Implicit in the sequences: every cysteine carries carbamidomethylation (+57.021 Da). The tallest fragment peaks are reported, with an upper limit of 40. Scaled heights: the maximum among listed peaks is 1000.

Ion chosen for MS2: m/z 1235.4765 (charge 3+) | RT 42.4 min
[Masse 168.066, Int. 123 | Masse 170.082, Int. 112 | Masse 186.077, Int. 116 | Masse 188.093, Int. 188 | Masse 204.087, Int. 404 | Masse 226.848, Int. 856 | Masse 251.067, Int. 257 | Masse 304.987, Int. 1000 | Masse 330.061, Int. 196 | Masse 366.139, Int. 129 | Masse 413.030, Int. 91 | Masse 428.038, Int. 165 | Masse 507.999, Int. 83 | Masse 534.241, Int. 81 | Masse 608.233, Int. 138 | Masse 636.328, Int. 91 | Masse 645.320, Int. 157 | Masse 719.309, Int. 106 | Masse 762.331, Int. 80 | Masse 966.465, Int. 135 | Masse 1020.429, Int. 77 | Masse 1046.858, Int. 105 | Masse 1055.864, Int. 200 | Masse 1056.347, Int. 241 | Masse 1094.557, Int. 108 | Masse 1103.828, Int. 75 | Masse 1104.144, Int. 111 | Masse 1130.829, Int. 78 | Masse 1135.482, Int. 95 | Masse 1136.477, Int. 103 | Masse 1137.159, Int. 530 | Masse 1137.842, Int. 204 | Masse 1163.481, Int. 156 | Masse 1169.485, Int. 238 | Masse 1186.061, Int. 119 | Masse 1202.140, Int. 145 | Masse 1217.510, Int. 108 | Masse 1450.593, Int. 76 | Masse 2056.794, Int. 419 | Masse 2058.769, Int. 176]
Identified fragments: nothing assigned
Proposed sequence: unassigned
Neutral mass: 3703.408 Da

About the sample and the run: Taxon: Escherichia coli. Recorded for this sample: material: cells. Protease: trypsin. Frag. method: HCD.